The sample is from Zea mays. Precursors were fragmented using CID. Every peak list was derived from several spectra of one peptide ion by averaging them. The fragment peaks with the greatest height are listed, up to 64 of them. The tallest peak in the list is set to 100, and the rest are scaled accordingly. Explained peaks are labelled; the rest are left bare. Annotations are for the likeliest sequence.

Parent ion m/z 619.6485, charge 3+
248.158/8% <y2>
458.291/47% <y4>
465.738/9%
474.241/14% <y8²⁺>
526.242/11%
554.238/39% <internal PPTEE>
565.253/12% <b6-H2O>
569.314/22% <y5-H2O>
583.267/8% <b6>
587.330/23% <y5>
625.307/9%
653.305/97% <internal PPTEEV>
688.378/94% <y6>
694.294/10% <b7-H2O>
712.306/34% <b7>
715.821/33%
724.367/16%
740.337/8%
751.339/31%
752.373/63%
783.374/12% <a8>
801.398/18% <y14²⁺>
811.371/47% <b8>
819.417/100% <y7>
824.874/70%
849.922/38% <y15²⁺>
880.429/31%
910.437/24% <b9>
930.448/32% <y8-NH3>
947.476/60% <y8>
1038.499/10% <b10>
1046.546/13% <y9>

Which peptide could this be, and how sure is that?
1. ASPPTEEVVQMTEPLTK	99%

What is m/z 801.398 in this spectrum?
At m/z 801.398 the ion is y14²⁺, which denotes the last 14 residues (PTEEVVQMTEPLTK), charge 2+.

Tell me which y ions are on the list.
y2, y4, y5, y6, y7, y8, y9, y14 and y15.

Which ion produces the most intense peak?
m/z: 819.417 | Ion: y7 | Description: the last 7 residues (MTEPLTK), charge 1+

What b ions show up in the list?
b6, b7, b8, b9 and b10.